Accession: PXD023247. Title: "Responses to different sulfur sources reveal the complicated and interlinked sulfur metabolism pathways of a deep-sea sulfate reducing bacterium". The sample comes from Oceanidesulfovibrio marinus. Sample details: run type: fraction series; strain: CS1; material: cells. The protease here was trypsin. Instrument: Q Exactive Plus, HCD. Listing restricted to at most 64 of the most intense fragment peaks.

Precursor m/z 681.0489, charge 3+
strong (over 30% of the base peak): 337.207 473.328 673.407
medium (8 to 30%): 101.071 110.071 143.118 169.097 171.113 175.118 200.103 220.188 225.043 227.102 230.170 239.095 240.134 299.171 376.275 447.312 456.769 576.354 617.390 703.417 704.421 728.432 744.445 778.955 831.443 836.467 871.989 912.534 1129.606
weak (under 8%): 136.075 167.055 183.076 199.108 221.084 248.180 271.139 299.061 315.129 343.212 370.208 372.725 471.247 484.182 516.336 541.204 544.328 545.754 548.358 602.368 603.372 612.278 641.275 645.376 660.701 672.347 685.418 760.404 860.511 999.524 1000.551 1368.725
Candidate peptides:
1. VAQADTGK[TMT6plex]EPAAPEAK[TMT6plex] (99%)
Theoretical neutral mass: 2040.1257 Da
Matched intensity: 66%
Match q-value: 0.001
Precursor neutral mass: 2040.125 Da
Residues whose order the peaks leave open: V1-A2, G7-K8, P10-A11
Assigned peaks: {"y1": 376.275, "y2": 447.312, "y3": 576.354, "y4": 673.407, "y4^2+": 337.207, "y5": 744.445, "y5^2+": 372.725, "y7": 912.534, "y7^2+": 456.769, "y10^2+": 728.432, "y11^2+": 778.955, "y12^2+": 836.467, "y13^2+": 871.989, "b2": 171.113, "b3": 299.171, "b4": 370.208, "b8": 1000.551, "b9": 1129.606, "b12": 1368.725, "a2": 143.118, "internal PA": 169.097, "internal EP-28": 199.108, "internal AQ": 200.103, "internal EP": 227.102, "internal PAA": 240.134, "internal AQA": 271.139, "internal QAD": 315.129, "internal TGK[TMT6plex]": 516.336, "internal GK[TMT6plex]E": 544.328, "internal TGK[TMT6plex]E": 645.376, "imm Q": 101.071, "cleaved tag": 230.170}